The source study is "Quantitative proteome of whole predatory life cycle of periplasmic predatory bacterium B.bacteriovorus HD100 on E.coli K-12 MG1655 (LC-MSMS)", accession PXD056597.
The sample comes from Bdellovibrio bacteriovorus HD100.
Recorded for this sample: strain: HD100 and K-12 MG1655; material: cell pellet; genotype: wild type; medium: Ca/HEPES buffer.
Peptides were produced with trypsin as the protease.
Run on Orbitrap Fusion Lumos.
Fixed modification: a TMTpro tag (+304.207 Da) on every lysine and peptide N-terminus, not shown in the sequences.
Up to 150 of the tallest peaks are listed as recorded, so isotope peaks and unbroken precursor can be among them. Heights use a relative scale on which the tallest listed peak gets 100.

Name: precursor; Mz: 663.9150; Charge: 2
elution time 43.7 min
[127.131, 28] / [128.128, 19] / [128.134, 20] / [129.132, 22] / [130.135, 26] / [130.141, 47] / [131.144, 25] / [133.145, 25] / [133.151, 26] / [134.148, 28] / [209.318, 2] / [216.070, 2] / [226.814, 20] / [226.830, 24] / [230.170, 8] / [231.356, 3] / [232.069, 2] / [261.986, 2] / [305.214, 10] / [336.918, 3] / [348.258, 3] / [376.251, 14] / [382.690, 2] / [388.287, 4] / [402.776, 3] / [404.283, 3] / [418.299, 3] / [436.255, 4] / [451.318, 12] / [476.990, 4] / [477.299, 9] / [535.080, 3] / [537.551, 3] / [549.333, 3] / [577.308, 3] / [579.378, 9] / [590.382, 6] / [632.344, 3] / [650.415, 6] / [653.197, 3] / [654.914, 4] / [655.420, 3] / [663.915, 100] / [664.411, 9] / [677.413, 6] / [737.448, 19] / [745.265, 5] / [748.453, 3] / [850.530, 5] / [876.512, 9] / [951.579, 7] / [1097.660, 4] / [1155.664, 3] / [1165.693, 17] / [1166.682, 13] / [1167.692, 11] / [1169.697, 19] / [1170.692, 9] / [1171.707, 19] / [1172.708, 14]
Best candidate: ATISAQK
Posterior probability: 99%
Could also be: nothing close
Bonds covered: 6 of 6
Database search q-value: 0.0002
Source protein: Competence protein ComL (comL, Q6MRG1)
Residues: 207-213
Peak identities: 663.915 is p(2+) | 130.141 is tag reporter | 127.131 is tag reporter | 134.148 is tag reporter | 130.135 is tag reporter | 133.151 is tag reporter | 131.144 is tag reporter | 133.145 is tag reporter | 129.132 is tag reporter | 128.134 is tag reporter | 128.128 is tag reporter | 737.448 is y4 | 376.251 is b1 | 451.318 is y1 | 305.214 is whole tag | 477.299 is b2 | 664.411 is p(2+)+i | 876.512 is b6 | 579.378 is y2 | 951.579 is y6 | 650.415 is y3 | 677.413 is b4 | 590.382 is b3 | 850.530 is y5 | 654.914 is p-H2O(2+) | 748.453 is b5 | 655.420 is p-H2O(2+)+i | 348.258 is a1